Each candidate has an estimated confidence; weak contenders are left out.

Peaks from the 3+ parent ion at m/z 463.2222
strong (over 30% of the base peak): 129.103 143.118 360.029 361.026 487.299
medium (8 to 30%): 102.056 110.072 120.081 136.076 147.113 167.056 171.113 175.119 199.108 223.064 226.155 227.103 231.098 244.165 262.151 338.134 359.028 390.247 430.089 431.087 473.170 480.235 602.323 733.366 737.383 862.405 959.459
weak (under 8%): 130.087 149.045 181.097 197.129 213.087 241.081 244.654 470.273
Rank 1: GLEEPEMDPKSR, 99%
Elemental formula: C57H94N16O22S
Monoisotopic mass: 1386.6449 Da
Mass error: -0.1 ppm
Protein: Heterogeneous nuclear ribonucleoprotein U-like protein 2 (HNRNPUL2, Q1KMD3)
Organism: Homo sapiens
Measured neutral mass: 1386.645 Da
Matched peaks: 102.056: imm. E, 143.118: a2, 171.113: b2, 175.119: y1, 199.108: internal-EP-CO, 213.087: internal-DP, 226.155: internal-PK, 227.103: internal-EP, 262.151: y2, 390.247: y3, 470.273: y4-NH3, 473.170: internal-PEMD, 480.235: y8++, 487.299: y4, 602.323: y5, 733.366: y6, 862.405: y7, 959.459: y8

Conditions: The specimen is from Homo sapiens. Experimental condition: material: peripheral blood mononuclear cells; treatment: inflammatory stimulation plus dexamethasone; extract: nuclear proteins; method: Q Exactive LC-MS/MS. Proteins were cut into peptides with trypsin. Precursor fragmentation: HCD.